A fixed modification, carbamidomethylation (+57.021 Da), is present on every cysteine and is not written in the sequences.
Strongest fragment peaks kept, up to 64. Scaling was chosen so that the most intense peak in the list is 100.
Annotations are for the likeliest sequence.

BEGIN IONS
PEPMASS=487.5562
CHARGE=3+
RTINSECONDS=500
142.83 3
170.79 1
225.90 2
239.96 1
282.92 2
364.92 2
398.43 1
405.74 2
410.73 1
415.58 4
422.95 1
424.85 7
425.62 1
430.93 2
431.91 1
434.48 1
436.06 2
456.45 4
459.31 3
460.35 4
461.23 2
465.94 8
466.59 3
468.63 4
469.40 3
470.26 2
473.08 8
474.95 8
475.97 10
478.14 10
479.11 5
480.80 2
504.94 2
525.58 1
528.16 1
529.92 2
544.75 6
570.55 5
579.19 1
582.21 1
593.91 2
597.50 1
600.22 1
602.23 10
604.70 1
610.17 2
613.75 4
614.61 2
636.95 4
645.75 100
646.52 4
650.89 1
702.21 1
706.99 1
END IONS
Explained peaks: 459.31 (y3), 544.75 (y8 2+), 602.23 (y9 2+), 645.75 (y10 2+), 570.55 (b10 2+)
Call: GLSDEETRNHM(+15.99)R
Estimated confidence: 99%
Mods: oxidation on M11
Molecular formula: C56H93N21O23S
Calculated mass: 1459.6474 Da
Error: -0.4 ppm
Share of listed intensity explained: 47%
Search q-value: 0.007
Protein: Uncharacterized protein (UPF0371 family) (C8U37_1271, A0A2T5I9Z1)
Organism: Trichococcus patagoniensis

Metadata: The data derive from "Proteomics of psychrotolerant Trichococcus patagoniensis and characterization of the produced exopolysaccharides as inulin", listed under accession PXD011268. The sample is from Trichococcus patagoniensis. Cells lysed by French press; 40 µg protein run briefly on SDS gel, Coomassie stained, reduced and carbamidomethylated, cut into 4 slices, in-gel trypsin digestion; nanoLC–LTQ-Orbitrap XL MS/MS. Sample details: strain: DSM 18806T; material: cells; treatment: growth at 30 °C; extract: French press lysate, in-gel tryptic digest; fraction: gel slice b. The digest was prepared with trypsin. Fragmentation method: CID. Low-resolution MS/MS; allow 0.5 m/z on fragment masses.